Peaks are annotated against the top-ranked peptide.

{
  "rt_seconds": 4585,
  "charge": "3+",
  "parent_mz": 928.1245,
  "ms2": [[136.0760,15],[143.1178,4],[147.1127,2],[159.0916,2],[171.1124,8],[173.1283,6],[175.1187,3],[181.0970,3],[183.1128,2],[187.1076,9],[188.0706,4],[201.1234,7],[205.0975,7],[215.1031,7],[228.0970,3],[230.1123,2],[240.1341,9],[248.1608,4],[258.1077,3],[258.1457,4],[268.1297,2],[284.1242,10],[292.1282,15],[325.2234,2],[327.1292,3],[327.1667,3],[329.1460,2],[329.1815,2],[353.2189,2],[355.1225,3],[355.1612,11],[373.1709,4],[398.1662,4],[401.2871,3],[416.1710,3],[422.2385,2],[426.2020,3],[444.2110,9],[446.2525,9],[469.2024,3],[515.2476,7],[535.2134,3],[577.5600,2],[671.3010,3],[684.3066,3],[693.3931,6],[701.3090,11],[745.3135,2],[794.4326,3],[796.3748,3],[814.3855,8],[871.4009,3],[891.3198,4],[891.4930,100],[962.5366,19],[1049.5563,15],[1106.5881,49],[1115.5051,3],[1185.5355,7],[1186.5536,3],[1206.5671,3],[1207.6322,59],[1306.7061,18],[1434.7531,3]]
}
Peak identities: 175.1187 y1 +R, 401.2871 y3 +IL, 693.3931 y5 +YE, 794.4326 y6 +T, 891.4930 y7 +P, 446.2525 y7^2, 962.5366 y8 +A, 1049.5563 y9 +S, 1106.5881 y10 +G, 1207.6322 y11 +T, 1306.7061 y12 +V, 1434.7531 y13 +Q, 215.1031 b2 +DV, 373.1709 b4 +SA, 444.2110 b5 +A, 515.2476 b6 +A, 701.3090 b8 +DA, 814.3855 b9 +L, 871.4009 b10 +G, 1185.5355 b13 +NEA, 284.1242 b3-H2O, 355.1612 b4-H2O, 426.2020 b5-H2O, 796.3748 b9-H2O, 187.1076 a2, 143.1178 int(LG-CO), 171.1124 int(LG), 173.1283 int(VT-CO), 183.1128 int(VT-H2O), 201.1234 int(VT), 230.1123 int(SAA), 240.1341 int(VSA-H2O), 258.1077 int(AAD), 258.1457 int(VSA), 292.1282 int(YQ), 329.1460 int(AAAD), 329.1815 int(QVT), 136.0760 imm Y
Top hit: DVSAAADALGNEAYQVTGSAPTYEILR
Confidence: 0.99
Chemical formula: C120H188N32O44 | Calculated monoisotopic mass: 2781.3457 Da | Error: +2.1 ppm | Bond coverage: 19 of 26 | Observed mass: 2781.352 Da | Residues the ladder does not order: D1-V2, S3-A4, D7-A8, N11-A13, Y23-E24

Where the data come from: The digesting enzyme was trypsin. Spectra from Q Exactive, fragmentation method HCD.